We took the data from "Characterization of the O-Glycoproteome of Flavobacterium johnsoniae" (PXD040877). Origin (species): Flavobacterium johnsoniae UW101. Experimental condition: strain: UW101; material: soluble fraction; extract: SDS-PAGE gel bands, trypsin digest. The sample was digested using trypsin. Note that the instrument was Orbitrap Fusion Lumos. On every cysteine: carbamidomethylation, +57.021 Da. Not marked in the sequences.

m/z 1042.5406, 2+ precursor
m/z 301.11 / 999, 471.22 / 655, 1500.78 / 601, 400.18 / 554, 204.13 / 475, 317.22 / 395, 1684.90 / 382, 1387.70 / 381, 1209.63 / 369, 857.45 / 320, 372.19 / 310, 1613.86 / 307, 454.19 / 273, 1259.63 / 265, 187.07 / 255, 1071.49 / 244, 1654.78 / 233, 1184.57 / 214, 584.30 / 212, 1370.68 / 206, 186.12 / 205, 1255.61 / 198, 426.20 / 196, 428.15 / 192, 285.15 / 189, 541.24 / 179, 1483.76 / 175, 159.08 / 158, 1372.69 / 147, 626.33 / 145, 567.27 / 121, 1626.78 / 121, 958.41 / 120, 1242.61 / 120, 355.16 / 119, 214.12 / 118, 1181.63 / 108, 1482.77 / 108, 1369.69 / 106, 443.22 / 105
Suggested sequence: DANVAILQNNRW(ox)NEILGK (confidence 70%)
Fragment matches: 204.13 = y2; 317.22 = y3; 1259.63 = y10; 1387.70 = y11; 1500.78 = y12; 1613.86 = y13; 1684.90 = y14; 187.07 = b2; 301.11 = b3; 400.18 = b4; 471.22 = b5; 584.30 = b6; 1209.63 = b11; 1654.78 = b14; 186.12 = y2-H2O; 857.45 = y7-H2O; 1242.61 = y10-NH3; 1369.69 = y11-H2O; 1370.68 = y11-NH3; 1482.77 = y12-H2O; 1483.76 = y12-NH3; 454.19 = b5-NH3; 567.27 = b6-NH3; 159.08 = a2; 372.19 = a4; 443.22 = a5; 1181.63 = a11; 1626.78 = a14; 214.12 = internal NV; 285.15 = internal ANV